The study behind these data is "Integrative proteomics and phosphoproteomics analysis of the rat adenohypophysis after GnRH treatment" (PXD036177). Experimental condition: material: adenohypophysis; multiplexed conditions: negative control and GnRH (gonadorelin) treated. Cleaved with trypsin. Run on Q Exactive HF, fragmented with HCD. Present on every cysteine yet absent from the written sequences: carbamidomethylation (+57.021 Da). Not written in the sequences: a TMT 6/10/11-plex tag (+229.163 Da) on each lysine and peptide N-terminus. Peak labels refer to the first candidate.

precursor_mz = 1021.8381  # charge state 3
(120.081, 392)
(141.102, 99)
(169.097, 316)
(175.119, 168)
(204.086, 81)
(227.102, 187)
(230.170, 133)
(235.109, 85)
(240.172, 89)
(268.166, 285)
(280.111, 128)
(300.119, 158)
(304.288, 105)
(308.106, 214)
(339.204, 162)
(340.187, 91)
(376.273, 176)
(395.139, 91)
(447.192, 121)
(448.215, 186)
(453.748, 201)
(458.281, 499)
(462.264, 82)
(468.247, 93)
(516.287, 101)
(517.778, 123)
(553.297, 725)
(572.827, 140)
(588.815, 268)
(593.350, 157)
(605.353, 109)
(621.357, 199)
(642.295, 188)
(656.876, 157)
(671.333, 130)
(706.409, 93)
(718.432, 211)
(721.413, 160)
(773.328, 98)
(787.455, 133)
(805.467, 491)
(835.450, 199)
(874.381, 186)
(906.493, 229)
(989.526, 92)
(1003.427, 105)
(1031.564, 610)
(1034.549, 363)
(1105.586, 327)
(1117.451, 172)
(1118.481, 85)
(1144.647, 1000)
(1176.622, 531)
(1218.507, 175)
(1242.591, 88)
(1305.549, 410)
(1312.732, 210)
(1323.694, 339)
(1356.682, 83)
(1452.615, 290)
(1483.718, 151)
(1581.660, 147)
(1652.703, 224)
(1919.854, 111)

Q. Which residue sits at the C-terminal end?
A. R = arginine.

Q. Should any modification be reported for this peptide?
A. Yes; deamidation on N2.

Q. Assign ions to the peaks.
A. y1 175.119, y4 448.215, y6 642.295, y7 773.328, y8 874.381, y9 1003.427, y11 1218.507, y12 1305.549, y13 1452.615, y14 1581.660, y15 1652.703, y18 1919.854, b2 458.281, b3 605.353, b4 718.432, b5 805.467, b7 1031.564, b8 1144.647, b10 1312.732, b5-H2O 787.455, internal-PA-CO 141.102, internal-PA 169.097, internal-PE 227.102, internal-FS 235.109, internal-PAV 268.166, internal-PAVA 339.204, internal-PEL 340.187, internal-PAVAE 468.247, imm(F) 120.081, intact tag 230.170

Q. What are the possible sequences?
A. LN[Deamidated]FLSPELPAVAEFSTNETMGHSADR
Confidence: confident

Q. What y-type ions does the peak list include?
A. y1, y4, y6, y7, y8, y9, y11, y12, y13, y14, y15 and y18.